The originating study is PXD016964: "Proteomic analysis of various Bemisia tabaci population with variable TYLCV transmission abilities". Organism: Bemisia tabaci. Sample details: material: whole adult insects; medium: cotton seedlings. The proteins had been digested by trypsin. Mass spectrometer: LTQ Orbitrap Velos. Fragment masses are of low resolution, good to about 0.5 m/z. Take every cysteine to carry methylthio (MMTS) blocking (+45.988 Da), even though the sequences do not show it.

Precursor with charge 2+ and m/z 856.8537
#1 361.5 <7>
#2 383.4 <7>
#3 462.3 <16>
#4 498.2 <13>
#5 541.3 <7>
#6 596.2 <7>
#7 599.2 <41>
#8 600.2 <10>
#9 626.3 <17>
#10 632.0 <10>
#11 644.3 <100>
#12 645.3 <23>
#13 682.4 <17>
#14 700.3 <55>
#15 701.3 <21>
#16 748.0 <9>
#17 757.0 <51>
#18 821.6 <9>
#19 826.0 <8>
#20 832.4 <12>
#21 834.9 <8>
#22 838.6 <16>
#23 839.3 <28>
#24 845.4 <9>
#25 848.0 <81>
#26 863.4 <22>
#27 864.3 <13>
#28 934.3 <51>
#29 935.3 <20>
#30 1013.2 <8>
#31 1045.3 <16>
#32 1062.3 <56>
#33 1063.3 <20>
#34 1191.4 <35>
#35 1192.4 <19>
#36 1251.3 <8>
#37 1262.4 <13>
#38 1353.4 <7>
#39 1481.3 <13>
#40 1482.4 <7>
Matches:
* AECTAEQAYTHTEGR	99%
Molecular formula: C68H105N21O27S2
Calculated mass: 1711.6930 Da
Precursor mass error: -0.1 ppm
Matched intensity: 73%
Backbone bonds with an ion: 12 of 14
Protein match: Malic enzyme (BEMITA_LOCUS8305, A0A9P0C904)
Residues whose order the peaks leave open: T12-E13, G14-R15
Annotation: 462.3: y4; 596.2: y10++; 599.2: y5; 600.2: y5 M+1; 626.3: b11++; 632.0: y11++; 682.4: y12++; 700.3: y6; 701.3: y6 M+1; 748.0: y13-H2O++; 757.0: y13++; 821.6: y14++; 845.4: y7-H2O; 848.0: parent-H2O++; 863.4: y7; 864.3: y7 M+1; 934.3: y8; 935.3: y8 M+1; 1013.2: b9; 1045.3: y9-NH3; 1062.3: y9; 1063.3: y9 M+1; 1191.4: y10; 1192.4: y10 M+1; 1251.3: b11; 1262.4: y11; 1481.3: b13; 1482.4: b13 M+1